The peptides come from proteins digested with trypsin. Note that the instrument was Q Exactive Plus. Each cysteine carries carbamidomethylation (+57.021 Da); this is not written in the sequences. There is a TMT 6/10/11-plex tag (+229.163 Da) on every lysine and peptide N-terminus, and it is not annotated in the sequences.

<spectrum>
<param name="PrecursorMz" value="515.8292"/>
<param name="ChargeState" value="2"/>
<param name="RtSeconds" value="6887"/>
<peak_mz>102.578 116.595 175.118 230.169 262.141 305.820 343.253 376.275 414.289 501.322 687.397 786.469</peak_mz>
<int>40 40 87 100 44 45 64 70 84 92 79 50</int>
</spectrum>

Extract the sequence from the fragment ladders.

Precursor m/z 515.8292 at 2+ works out to 1029.644 Da neutral mass.

Reading the b ions from the N-terminus, with a proton (1.007) as the start:
b1 343.253: +342.246 = L/I with the terminal +229.16
b2 414.289: +71.036 = A
b3 501.322: +87.033 = S
b4 687.397: +186.075 = W
b5 786.469: +99.072 = V
Interval from the last b ion to the full peptide (MH+ less H2O): 226.17 = a gap consistent with L/I + L/I

Partial sequence: LASWV{226.17}. Read L as L or I.

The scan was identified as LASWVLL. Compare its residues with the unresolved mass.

226.17 Da is LL, whose residues add up to 226.168.
Calculated mass 1029.643 Da; observed 1029.644 Da.

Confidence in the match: 98%
Peak annotations:
230.169: tag ion
343.253: b1
414.289: b2
501.322: b3
687.397: b4
786.469: b5